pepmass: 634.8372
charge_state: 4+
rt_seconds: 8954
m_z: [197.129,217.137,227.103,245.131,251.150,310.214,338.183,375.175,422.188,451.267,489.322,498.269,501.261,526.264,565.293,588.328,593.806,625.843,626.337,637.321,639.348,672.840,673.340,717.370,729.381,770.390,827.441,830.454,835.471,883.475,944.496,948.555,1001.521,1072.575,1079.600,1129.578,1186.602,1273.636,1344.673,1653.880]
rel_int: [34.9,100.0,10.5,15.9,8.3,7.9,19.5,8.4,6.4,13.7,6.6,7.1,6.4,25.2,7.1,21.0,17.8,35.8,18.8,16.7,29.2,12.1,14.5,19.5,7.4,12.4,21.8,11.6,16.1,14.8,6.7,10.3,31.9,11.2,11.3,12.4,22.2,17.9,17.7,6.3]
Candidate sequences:
#1 MISTTVHIPVIASGGAGNLEHLYR [very strong, 99%]
Modifications: none
Theoretical neutral mass: 2535.3268 Da
Precursor error: -2.8 ppm
Share of listed intensity explained: 73%
Cleavages seen: 15 of 23
Precursor neutral mass: 2535.320 Da
Peak annotations: 217.137 a2; 197.129 int(PV); 1001.521 y8; 1186.602 y11; 827.441 y16++; 588.328 y4; 338.183 y2; 717.370 y5; 1273.636 y12; 593.806 y11++; 1344.673 y13; 637.321 y12++; 245.131 b2; 883.475 b8; 673.340 y13++ M+1; 451.267 y3; 770.390 b7; 1129.578 y10; 672.840 y13++; 830.454 y6; 1079.600 b10; 251.150 int(HI); 310.214 int(IPV); 729.381 y14++; 565.293 y10++; 944.496 y7; 501.261 y8++; 1653.880 y16

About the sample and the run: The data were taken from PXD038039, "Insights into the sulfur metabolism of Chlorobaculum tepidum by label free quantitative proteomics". Taxon: Chlorobaculum tepidum TLS. The sample: material: whole cell lysate; time: 40 hours post incubation. The digesting enzyme was trypsin. Fragmentation method: HCD.